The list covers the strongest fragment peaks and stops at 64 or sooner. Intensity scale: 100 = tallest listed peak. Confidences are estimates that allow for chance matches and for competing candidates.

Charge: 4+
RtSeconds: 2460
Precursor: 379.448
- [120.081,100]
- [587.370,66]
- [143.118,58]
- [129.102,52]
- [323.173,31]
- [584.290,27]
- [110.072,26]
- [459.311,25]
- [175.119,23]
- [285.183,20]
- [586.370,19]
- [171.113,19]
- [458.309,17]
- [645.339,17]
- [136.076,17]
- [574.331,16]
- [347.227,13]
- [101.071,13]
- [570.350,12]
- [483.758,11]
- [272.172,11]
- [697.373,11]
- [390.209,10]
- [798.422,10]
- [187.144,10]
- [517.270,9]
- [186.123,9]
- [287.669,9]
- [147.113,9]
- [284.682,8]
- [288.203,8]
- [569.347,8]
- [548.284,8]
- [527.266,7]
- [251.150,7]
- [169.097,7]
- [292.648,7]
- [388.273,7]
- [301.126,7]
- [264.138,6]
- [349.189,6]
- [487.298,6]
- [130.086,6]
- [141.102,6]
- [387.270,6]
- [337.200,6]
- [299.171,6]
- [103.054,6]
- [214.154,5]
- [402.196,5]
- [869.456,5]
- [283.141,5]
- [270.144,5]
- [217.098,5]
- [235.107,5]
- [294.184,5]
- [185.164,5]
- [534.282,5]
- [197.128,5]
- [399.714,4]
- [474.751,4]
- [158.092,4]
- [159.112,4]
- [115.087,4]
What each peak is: y1 +R at 175.12; y3 +NT at 390.21; y4 +H at 527.27; y4^2+ at 264.14; y5 +G at 584.29; y5^2+ at 292.65; y6 +L at 697.37; y6^2+ at 349.19; y7 +T at 798.42; y7^2+ at 399.71; y8 +A at 869.46; y9^2+ +P at 483.76; y10^2+ +T at 534.28; y1-17 at 158.09; y9-18^2+ at 474.75; a2 at 235.11; int. TPA at 270.14; int. DGKT at 402.20; imm H at 110.07; imm F at 120.08
Sequence: FDGKTPATLGHNTR (prob. 0.99)
Modifications: none
Calculated monoisotopic mass: 1513.7637 Da
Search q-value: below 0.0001
Neutral mass: 1513.763 Da
Residues whose order the peaks leave open: F1-K4, N12-T13

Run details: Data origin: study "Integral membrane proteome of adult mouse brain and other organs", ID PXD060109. Sample species: Mus musculus. The sample: genotype: wild type; material: kidney; extract: integral membrane fraction (carbonate-extracted); time: adult. The proteins had been digested by trypsin.